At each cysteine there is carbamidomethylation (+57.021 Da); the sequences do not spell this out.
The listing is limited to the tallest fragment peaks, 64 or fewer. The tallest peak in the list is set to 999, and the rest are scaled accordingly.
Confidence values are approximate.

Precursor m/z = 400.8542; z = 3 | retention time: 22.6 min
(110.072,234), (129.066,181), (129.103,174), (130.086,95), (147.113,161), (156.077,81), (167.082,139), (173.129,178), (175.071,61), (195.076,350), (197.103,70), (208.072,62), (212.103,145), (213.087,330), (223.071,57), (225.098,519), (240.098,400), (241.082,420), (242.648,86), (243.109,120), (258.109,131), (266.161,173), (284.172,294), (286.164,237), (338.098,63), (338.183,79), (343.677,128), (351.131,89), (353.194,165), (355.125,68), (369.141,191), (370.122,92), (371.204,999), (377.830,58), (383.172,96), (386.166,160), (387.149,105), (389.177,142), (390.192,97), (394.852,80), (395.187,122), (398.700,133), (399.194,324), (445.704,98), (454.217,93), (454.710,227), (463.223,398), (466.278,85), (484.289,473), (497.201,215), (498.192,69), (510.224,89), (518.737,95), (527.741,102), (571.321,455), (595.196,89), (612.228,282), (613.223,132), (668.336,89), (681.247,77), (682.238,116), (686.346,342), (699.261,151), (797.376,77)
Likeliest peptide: QEEQDSLSHK
How sure: 99%
Modified residues: none
Elemental formula: C48H77N15O21
Precursor mass error: -0.9 ppm
Intensity explained: 68%
Bond coverage: 8 of 9
Protein's organism: Homo sapiens
Explained peaks: 110.072 H immonium, 129.103 y1-H2O, 130.086 y1-NH3, 147.113 y1, 197.103 SH-CO internal, 225.098 SH internal, 240.098 b2-H2O, 241.082 b2-NH3, 242.648 y4++, 258.109 b2, 266.161 y2-H2O, 284.172 y2, 286.164 y5++, 338.183 LSH internal, 343.677 y6++, 353.194 y3-H2O, 369.141 b3-H2O, 370.122 b3-NH3, 371.204 y3, 387.149 b3, 394.852 p-H2O+++, 398.700 y7-H2O++, 399.194 y7-NH3++, 463.223 y8-H2O++, 466.278 y4-H2O, 484.289 y4, 497.201 b4-H2O, 527.741 y9-H2O++, 571.321 y5, 612.228 b5-H2O, 668.336 y6-H2O, 686.346 y6, 699.261 b6-H2O, 797.376 y7-NH3

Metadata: Sample from Homo sapiens. Fragmentation was carried out by HCD.